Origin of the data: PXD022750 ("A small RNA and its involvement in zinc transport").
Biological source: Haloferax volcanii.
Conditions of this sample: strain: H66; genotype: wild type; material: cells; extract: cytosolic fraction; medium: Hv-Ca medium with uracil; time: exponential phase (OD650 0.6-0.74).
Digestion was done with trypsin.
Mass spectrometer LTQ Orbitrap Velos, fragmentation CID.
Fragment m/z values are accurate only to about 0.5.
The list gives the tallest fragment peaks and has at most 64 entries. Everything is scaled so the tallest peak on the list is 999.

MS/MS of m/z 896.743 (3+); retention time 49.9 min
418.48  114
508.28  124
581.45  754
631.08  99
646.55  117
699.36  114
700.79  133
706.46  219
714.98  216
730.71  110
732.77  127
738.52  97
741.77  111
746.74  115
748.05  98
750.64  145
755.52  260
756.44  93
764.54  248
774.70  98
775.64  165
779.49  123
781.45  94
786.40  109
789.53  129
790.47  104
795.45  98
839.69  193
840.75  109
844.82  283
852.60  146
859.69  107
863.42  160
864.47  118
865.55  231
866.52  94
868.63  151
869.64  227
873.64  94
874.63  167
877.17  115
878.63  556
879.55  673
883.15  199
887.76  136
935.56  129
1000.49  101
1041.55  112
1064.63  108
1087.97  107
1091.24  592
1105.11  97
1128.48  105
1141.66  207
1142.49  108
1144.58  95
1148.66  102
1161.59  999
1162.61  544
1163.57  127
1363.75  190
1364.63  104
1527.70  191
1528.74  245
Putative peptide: YLKEDNEDEEYVPEGVEAATPYK
Chance of being right: 90%
Chemical formula: C119H174N26O45
Explained intensity: 43%
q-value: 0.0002
From protein: Inosine-5'-monophosphate dehydrogenase (guaB, A0A6C0UX39)
Annotated peaks: 508.28 [y4] | 581.45 [y11++] | 631.08 [y12++] | 714.98 [b11++] | 755.52 [b12-H2O++] | 764.54 [b12++] | 779.49 [y7] | 868.63 [b14-H2O++] | 878.63 [y8] | 935.56 [y9] | 1064.63 [y10] | 1091.24 [b19++] | 1141.66 [b20++] | 1161.59 [y11] | 1162.61 [y11 13C] | 1527.70 [b12]